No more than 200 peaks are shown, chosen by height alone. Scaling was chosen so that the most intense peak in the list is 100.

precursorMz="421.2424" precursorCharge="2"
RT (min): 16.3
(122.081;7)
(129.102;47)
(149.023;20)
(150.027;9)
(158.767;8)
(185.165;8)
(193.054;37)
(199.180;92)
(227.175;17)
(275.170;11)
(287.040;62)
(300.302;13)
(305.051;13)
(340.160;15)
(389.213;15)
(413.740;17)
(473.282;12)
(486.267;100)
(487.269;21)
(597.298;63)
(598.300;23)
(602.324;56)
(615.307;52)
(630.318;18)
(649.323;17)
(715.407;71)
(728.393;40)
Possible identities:
  LLEPNQK, 0.99
Modified residues: none; Chemical formula: C37H64N10O12; Calculated mass: 840.4705 Da; Intensity explained: 58%; Bonds covered: 5 of 6; Measured neutral mass: 840.470 Da; Residues whose order the peaks leave open: Q6-K7
Peaks accounted for:
129.10  y1-H2O
199.18  a2
227.18  b2
275.17  y2
340.16  PNQ internal
389.21  y3
486.27  y4
487.27  y4 isotope
597.30  y5-H2O
598.30  y5-H2O isotope
615.31  y5
728.39  y6

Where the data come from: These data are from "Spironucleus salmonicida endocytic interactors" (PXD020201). The sample analysed here came from Spironucleus salmonicida. The study looks at the endocytic system of Giardia lamblia and related metamonads, including clathrin heavy chain (CHC) and light chain across lineages. For Spironucleus salmonicida, HA-tagged CHC interactors were identified by native (non-cross-linked) co-immunoprecipitation, with co-IPs from non-transgenic wild-type parasites as controls. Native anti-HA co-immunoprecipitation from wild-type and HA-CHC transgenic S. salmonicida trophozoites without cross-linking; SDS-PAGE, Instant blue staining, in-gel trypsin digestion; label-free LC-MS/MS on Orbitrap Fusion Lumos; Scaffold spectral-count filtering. The sample: extract: native anti-HA co-immunoprecipitation eluate. Digest: trypsin. The measurements were made on Orbitrap Fusion Lumos.